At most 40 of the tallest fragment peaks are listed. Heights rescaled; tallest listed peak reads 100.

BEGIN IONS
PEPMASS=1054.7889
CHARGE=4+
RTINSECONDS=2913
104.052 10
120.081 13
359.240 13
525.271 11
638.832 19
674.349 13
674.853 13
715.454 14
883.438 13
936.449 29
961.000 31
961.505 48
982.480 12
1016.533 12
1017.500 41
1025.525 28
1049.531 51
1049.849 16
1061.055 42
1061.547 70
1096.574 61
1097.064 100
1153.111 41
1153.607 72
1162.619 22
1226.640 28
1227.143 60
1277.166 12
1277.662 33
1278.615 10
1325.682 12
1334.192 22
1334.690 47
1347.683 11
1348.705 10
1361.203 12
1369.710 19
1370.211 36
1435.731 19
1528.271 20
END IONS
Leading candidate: LMEKADTFLIGGAMANTFLAAEGYDLGASKIEGDKLDLAR (0.90)
PTMs: none; Formula: C186H299N47O60S2; Matched intensity: 79%; Bonds covered: 17 of 39; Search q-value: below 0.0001; From protein: Phosphoglycerate kinase (pgk, B2UKW8); Residues: 209-248; Protein's organism: Akkermansia muciniphila; Precursor neutral mass: 4215.126 Da
Assignments: 359.240 y3 | 715.454 y6 | 1016.533 y9 | 961.000 y18^2 | 1025.525 y19^2 | 1061.055 y20^2 | 1096.574 y21^2 | 1153.111 y22^2 | 1226.640 y23^2 | 1277.166 y24^2 | 1334.192 y25^2 | 1369.710 y26^2 | 936.449 b8 | 1049.531 b9 | 525.271 b9^2 | 1162.619 b10 | 638.832 b12^2 | 1347.683 b13 | 674.349 b13^2 | 1325.682 y25-NH3^2 | 1361.203 y26-NH3^2 | 104.052 immonium M | 120.081 immonium F | 674.853 b13^2 iso1 | 961.505 y18^2 iso1 | 1061.547 y20^2 iso1 | 1153.607 y22^2 iso1 | 1227.143 y23^2 iso1 | 1277.662 y24^2 iso1 | 1334.690 y25^2 iso1 | 1370.211 y26^2 iso1

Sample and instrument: Sample organism: Akkermansia muciniphila ATCC BAA-835. Recorded for this sample: strain: MucT (ATCC BAA-835); material: cells; medium: basal medium; treatment: vehicle control; time: 12 h. Digestion protease: trypsin. The instrument in this experiment was Orbitrap Exploris 480; ions were fragmented by HCD.